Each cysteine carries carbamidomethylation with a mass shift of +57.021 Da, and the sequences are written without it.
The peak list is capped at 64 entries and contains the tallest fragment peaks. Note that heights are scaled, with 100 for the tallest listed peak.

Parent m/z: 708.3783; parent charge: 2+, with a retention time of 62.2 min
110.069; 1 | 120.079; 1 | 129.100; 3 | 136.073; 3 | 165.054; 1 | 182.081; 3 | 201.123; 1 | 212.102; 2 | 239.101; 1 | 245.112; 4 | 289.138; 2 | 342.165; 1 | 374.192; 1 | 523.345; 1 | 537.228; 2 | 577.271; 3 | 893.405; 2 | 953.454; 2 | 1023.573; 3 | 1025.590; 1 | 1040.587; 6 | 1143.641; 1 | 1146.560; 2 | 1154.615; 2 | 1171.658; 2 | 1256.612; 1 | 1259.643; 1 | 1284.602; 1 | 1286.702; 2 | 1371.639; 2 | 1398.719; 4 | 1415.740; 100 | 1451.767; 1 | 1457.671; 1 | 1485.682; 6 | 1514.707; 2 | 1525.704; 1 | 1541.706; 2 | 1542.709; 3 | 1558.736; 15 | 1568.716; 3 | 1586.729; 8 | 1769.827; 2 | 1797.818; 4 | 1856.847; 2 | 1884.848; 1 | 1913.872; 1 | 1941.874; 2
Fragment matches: p at 1415.740, b9 at 1040.587, y2 at 245.112, b9-NH3 at 1023.573, y8 at 893.405, b10-NH3 at 1154.615, y10 at 1146.560, y11 at 1259.643, b4 at 523.345
Candidate sequences:
  RLPRPPPPEMPE (prob. 0.90)
Modifications: none
Calculated mass: 1414.7391 Da
Precursor mass error: +2.1 ppm
Explained intensity: 55%
Bonds covered: 5 of 11
From protein: Solute carrier family 25 member 3 (Slc25a3, Q8VEM8)
Position in protein: 336-347
Neutral mass: 1414.742 Da

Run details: The sample material stems from Mus musculus. FACS-sorted cells or tissue homogenised in 6 M guanidine HCl, 80% acetonitrile precipitation, HLB µElution SPE, reduction and alkylation; nano-flow LC-MS/MS on Q Exactive Plus, data-dependent acquisition, PEAKS identification. Sample preparation did not include digestion with a protease.